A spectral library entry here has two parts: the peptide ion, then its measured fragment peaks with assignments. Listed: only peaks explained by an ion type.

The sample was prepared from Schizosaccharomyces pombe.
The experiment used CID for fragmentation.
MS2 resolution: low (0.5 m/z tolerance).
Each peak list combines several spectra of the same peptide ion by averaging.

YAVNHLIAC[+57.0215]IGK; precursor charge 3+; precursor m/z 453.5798
207.1	14 = a2
235.2	11 = b2
406.6	2 = b7 2+
432.9	2 = b8-H2O 2+
442.1	5 = b8 2+
477.3	2 = y4
513.5	11 = y9 2+
548.3	12 = y5
549.4	3 = y5 isotope
554.3	17 = y10-NH3 2+ or y10-H2O 2+
562.9	100 = y10 2+
585.4	4 = b5
586.5	1 = b5 isotope
598.6	38 = y11 2+
661.3	12 = y6
662.4	4 = y6 isotope
774.5	2 = y7
Conf.: firm, 99%

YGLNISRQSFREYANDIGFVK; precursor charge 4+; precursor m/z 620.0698
221.1	5 = b2
450.2	22 = y4
563.2	22 = y5
639.9	28 = y16 3+
661.7	14 = b11 2+
678.1	27 = y6
715.7	67 = y18 3+
726.8	16 = b12 2+
730.1	10 = y12 2+
753.2	57 = y19 3+
772.3	100 = y20 3+
773.0	47 = y13 2+
792.1	10 = y7
808.1	19 = b13 2+
843.8	12 = b14 2+
958.3	49 = b16 2+
1042.9	7 = b18 2+
1108.0	8 = b19-NH3 2+ or b19-H2O 2+
Conf.: firm, 99%

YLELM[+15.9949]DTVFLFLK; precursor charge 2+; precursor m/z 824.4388
407.3	48 = y3
519.2	15 = b4
520.4	25 = y4
565.4	62 = y9 2+
667.5	82 = y5
686.5	15 = y11 2+
766.3	39 = y6
767.4	13 = y6 isotope
781.3	17 = b6
815.4	23 = prec-H2O 2+
864.4	28 = b7-H2O
867.6	20 = y7
981.3	37 = b8
982.5	68 = y8
1129.6	100 = y9
1241.7	26 = b10
1242.6	94 = y10
1371.6	81 = y11
1388.7	29 = b11
1501.7	16 = b12
Conf.: firm, 99%